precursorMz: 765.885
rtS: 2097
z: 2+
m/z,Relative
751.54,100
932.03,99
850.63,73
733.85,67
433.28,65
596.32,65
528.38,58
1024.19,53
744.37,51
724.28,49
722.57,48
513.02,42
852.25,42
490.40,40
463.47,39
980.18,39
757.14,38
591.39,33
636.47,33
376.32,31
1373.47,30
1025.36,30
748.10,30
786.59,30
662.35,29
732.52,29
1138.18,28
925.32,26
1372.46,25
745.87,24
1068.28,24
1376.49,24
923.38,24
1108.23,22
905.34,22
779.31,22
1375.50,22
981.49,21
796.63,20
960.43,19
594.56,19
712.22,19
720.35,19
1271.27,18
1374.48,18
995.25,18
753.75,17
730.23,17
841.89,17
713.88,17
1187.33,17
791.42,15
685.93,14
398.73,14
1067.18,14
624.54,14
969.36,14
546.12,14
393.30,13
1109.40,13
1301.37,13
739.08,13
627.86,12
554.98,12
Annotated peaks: 376.32: y1; 393.30: b1; 596.32: a3; 624.54: b3; 722.57: y3; 757.14: precursor-H2O++; 779.31: y4; 791.42: b5-H2O; 969.36: b6
Sequences that fit: {"[+229.1629]-YAC[+57.0215]QGC[+57.0215]WK[+229.1629]": "good"}
Mods: a TMT 6/10/11-plex tag on the N-terminus, carbamidomethylation on C3, carbamidomethylation on C6 and a TMT 6/10/11-plex tag on K8
Formula: C62[13C]8H105N15[15N]2O17S2
Bonds covered: 6 of 7
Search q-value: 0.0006
Protein match: Zinc finger and SCAN domain-containing protein 18 (ZSCAN18, Q8TBC5)
Species: Homo sapiens
Observed mass: 1529.755 Da

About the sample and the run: The biological material was derived from Homo sapiens. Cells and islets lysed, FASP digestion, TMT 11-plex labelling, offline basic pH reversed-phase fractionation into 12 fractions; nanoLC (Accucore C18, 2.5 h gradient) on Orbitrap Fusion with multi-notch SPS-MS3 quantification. Conditions of this sample: run type: fraction series; material: hiPSC-derived pancreatic endocrine cells and adult pancreatic islets (mixed in TMT pool); extract: basic pH reversed-phase peptide fraction. Digestion was done with trypsin. MS2 spectra: CID, acquired on Orbitrap Fusion. Fragment tolerance: 0.5 m/z.